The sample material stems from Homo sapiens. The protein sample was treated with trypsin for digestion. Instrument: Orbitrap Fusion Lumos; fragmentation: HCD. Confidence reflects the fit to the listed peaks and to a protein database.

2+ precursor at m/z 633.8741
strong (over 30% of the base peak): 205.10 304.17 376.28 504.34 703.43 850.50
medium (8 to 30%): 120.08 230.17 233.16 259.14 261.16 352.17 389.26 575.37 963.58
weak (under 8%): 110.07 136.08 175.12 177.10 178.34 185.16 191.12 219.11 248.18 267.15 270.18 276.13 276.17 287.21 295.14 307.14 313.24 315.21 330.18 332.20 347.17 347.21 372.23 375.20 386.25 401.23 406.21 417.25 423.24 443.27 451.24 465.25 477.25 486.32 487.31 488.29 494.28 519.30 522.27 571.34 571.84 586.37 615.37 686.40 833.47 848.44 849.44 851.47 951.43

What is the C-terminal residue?
Lysine (K).

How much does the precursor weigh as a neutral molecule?
Neutral mass = 2 × (m/z − 1.00728) = 1265.734 Da.

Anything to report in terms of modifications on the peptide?
Affirmative: a TMT 6/10/11-plex tag on K10.

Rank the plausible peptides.
FGVIFAGAQK(+229.16)
Est. probability: 99%

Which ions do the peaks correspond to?
120.08	imm F
177.10	a(2)
191.12	int FA-CO
205.10	b(2)
219.11	int FA
230.17	cleaved tag
233.16	int IF-CO
261.16	int IF
270.18	int GVI
276.13	int FAG
276.17	a(3)
304.17	b(3)
332.20	int IFA
347.17	int FAGA
376.28	y(1)
389.26	a(4)
417.25	b(4)
486.32	y(2)-H2O
487.31	y(2)-NH3
504.34	y(2)
575.37	y(3)
615.37	y(4)-NH3
686.40	y(5)-NH3
703.43	y(5)
833.47	y(6)-NH3
850.50	y(6)
963.58	y(7)

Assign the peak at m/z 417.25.
m/z: 417.25 | Ion: b(4) | Description: the first 4 residues (FGVI), charge 1+